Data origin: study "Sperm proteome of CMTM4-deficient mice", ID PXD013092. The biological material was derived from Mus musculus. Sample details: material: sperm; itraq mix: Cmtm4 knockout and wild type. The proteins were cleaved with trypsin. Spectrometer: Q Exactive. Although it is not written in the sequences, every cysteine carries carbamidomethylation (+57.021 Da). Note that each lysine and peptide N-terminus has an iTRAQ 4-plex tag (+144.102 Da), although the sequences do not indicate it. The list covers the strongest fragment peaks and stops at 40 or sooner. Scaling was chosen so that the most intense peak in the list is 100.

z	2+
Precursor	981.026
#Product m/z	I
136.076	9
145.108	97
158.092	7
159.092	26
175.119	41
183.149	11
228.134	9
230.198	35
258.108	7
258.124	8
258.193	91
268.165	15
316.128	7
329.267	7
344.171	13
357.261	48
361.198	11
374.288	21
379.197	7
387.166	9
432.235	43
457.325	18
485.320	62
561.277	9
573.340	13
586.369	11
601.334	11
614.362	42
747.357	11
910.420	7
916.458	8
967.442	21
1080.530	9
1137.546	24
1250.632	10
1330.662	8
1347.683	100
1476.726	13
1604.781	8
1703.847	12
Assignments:
136.076  immonium Y
145.108  tag ion
158.092  y1-NH3
159.092  immonium W
175.119  y1
228.134  internal-VQ
230.198  a1
258.108  internal-QE
258.124  internal-AW
258.193  b1
268.165  internal-PLG
316.128  internal-WE
329.267  a2
344.171  y2-NH3
357.261  b2
361.198  y2
387.166  internal-WEA
432.235  y3
457.325  a3
485.320  b3
561.277  y4
586.369  a4
601.334  internal-PLGLGY
614.362  b4
747.357  y5
910.420  y6
967.442  y7
1080.530  y8
1137.546  y9
1250.632  y10
1330.662  y11-NH3
1347.683  y11
1476.726  y12
1604.781  y13
1703.847  y14
Leading candidate: IVQEPLGLGYWEAWR
Confidence: 0.99
Close rivals: none in contention
Mods: only the fixed ones | Molecular formula: C91[13C]3H137N22[15N]O23 | Theoretical neutral mass: 1960.0329 Da | Share of listed intensity explained: 94% | Bonds covered: 14 of 14 | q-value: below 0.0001